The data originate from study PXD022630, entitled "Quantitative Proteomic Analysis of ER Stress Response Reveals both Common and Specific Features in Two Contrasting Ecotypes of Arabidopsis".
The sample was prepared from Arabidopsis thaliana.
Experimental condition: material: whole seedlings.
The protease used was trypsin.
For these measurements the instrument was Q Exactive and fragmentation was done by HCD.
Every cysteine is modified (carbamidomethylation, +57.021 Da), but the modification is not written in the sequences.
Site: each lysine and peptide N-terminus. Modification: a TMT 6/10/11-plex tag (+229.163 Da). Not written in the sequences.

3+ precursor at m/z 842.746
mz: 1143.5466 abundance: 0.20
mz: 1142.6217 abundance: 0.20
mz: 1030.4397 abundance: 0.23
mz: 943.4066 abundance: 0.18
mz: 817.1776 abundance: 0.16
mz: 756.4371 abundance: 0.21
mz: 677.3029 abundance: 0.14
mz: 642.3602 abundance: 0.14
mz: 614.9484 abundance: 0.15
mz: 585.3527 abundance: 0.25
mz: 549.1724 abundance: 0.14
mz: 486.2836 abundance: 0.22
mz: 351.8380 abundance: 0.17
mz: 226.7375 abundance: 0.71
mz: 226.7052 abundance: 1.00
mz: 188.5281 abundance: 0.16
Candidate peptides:
- ANAVGNQGSNIQLSHEMGEQGR (90%)
PTMs: only the fixed ones
Calculated monoisotopic mass: 2525.2244 Da
Intensity explained: 37%
Bonds covered: 8 of 21
Identified fragments:
- 677.3029: y6
- 943.4066: y8
- 1030.4397: y9
- 1143.5466: y10
- 486.2836: b3
- 585.3527: b4
- 642.3602: b5
- 756.4371: b6